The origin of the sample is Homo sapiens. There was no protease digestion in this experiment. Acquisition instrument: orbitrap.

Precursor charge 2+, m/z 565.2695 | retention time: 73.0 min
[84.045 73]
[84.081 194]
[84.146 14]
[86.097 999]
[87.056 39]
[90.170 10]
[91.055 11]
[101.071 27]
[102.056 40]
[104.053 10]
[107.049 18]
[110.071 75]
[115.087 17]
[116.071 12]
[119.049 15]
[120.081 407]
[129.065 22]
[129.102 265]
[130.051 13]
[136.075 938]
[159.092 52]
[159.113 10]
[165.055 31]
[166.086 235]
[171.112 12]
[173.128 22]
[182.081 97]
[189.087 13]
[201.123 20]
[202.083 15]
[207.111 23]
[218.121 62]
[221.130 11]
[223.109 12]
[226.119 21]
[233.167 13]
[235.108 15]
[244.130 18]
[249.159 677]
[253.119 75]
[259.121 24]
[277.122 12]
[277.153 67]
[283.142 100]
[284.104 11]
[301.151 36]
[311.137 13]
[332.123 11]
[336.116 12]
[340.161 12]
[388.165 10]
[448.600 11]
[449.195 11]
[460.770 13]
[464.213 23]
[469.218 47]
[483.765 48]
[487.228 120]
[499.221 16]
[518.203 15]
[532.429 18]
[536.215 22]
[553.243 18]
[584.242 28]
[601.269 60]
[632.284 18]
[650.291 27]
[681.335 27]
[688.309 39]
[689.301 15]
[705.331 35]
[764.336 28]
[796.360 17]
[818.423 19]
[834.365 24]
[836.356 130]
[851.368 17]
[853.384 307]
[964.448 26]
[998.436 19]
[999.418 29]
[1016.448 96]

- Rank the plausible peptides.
  LYGDKWNSF, 99%

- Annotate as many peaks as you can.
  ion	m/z
Imm-K-NH3	84.081
Imm-L/I	86.097
Imm-N	87.056
Imm-F	120.081
Imm-Y	136.075
Imm-W	159.092
y1	166.086
internal-NS	202.083
y2-H2O	235.108
internal-DK	244.130
a2	249.159
y2	253.119
b2	277.153
internal-GDK	301.151
internal-YGD	336.116
internal-YGDK	464.213
internal-GDKW	487.228
y4-NH3	536.215
y4	553.243
y5	681.335
y6	796.360
y7-NH3	836.356
y7	853.384
b8	964.448
y8-H2O	998.436
y8-NH3	999.418
y8	1016.448

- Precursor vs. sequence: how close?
  Expected m/z 565.2693; deviation +0.4 ppm.

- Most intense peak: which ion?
  The identity of the m/z 86.097 peak is Imm-L/I: the immonium ion of leucine or isoleucine.

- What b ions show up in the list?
  b2 and b8.